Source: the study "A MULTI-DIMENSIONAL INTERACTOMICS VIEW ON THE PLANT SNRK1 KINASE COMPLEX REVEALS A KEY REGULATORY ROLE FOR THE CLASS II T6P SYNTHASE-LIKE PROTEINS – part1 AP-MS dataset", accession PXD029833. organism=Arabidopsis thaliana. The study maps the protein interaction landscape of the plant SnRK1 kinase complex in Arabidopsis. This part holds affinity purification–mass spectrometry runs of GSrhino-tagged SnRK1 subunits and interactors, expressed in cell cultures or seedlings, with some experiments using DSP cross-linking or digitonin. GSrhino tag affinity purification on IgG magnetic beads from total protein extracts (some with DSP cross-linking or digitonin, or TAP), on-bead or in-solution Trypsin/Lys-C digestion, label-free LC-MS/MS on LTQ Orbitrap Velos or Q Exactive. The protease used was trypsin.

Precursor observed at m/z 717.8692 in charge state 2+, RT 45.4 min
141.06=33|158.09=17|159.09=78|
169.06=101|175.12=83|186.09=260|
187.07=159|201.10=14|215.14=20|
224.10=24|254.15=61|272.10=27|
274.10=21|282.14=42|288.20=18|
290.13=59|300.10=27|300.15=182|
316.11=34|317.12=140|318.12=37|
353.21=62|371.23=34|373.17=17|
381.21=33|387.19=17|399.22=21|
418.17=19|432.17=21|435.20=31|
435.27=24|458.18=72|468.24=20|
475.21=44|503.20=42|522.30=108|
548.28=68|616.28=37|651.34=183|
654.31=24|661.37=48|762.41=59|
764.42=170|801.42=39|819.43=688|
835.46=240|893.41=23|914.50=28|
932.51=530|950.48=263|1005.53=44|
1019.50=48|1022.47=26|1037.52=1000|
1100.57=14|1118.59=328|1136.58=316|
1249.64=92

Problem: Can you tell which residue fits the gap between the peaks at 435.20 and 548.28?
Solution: It works out to 113.08, which fits leucine or isoleucine (L/I) (residue mass 113.08).

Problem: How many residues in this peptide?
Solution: Number of residues: 12.

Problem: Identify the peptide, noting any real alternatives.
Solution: ANMWLGTLLMER
Estimated probability: 0.90
Runners-up: none

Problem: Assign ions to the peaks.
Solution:
- a2, 158.09
- imm. W, 159.09
- b2-NH3, 169.06
- y1, 175.12
- b2, 186.09
- internal TL, 215.14
- internal MW-CO, 290.13
- b3-NH3, 300.10
- b3, 317.12
- internal MW, 318.12
- y3-NH3, 418.17
- internal NMW, 432.17
- y3, 435.20
- a4, 475.21
- b4, 503.20
- y4, 548.28
- b5, 616.28
- y5, 661.37
- y6, 762.41
- y7-H2O, 801.42
- y7, 819.43
- y8-H2O, 914.50
- y8, 932.51
- y9-H2O, 1100.57
- y9, 1118.59
- y10, 1249.64